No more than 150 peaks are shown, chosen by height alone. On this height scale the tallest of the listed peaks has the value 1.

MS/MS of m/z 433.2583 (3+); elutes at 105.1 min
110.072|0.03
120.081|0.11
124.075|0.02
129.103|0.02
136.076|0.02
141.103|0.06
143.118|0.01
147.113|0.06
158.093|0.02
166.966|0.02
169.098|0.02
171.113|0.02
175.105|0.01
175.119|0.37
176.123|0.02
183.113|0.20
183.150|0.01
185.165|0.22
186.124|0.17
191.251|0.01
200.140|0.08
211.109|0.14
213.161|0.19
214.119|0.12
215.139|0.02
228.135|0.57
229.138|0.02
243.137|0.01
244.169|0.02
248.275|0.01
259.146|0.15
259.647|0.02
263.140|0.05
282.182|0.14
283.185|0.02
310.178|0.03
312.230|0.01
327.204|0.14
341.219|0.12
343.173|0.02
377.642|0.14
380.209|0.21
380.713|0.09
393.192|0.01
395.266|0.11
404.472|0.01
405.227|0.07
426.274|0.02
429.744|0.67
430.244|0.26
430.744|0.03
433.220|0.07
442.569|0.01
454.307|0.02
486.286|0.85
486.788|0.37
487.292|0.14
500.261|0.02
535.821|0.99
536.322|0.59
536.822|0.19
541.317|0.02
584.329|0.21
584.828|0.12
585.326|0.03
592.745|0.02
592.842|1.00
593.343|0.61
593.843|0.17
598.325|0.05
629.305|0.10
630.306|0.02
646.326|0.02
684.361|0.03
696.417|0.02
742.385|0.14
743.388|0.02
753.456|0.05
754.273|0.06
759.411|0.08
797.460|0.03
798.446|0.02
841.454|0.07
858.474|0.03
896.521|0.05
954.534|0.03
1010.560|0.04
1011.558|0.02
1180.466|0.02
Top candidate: INVLVLEARDR 99%
Modified residues: none
Theoretical neutral mass: 1296.7514 Da
Mass error: +1.3 ppm
Intensity explained: 83%
Backbone bonds with an ion: 8 of 10
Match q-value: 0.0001
Protein match: Amine oxidase [flavin-containing] A (Maoa, Q64133)
Protein positions: 37-47
Species: Mus musculus
Stretches of unproven order: A8-D10
Annotation: 158.093: y1-NH3 | 175.119: y1 | 176.123: y1 13C | 185.165: internal VL-CO | 186.124: internal NV-CO | 200.140: a2 | 211.109: b2-NH3 | 213.161: internal VL | 214.119: internal NV | 228.135: b2 | 229.138: b2 13C | 259.146: y4 2+ | 259.647: y4 2+ 13C | 310.178: b3-NH3 | 312.230: internal VLV | 327.204: b3 | 343.173: internal ARD | 380.209: y6 2+ | 380.713: y6 2+ 13C | 426.274: internal NVLV | 429.744: y7 2+ | 430.244: y7 2+ 13C | 430.744: y7 2+ 13C2 | 486.286: y8 2+ | 486.788: y8 2+ 13C | 487.292: y8 2+ 13C2 | 500.261: y4-NH3 | 535.821: y9 2+ | 536.322: y9 2+ 13C | 536.822: y9 2+ 13C2 | 584.329: y10-NH3 2+ | 584.828: y10-NH3 2+ 13C | 585.326: y10-NH3 2+ 13C2 | 592.842: y10 2+ | 593.343: y10 2+ 13C | 593.843: y10 2+ 13C2 | 629.305: y5-NH3 | 630.306: y5-NH3 13C | 646.326: y5 | 742.385: y6-NH3 | 743.388: y6-NH3 13C | 759.411: y6 | 841.454: y7-NH3 | 858.474: y7 | 954.534: y8-NH3

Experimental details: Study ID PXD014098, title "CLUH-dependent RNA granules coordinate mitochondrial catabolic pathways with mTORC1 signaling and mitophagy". The sample under study is from Mus musculus. Experimental condition: material: primary hepatocytes; genotype: liver-specific Cluh knockout. The proteins were cleaved with trypsin. Instrument used: Q Exactive. Fragmentation used: HCD.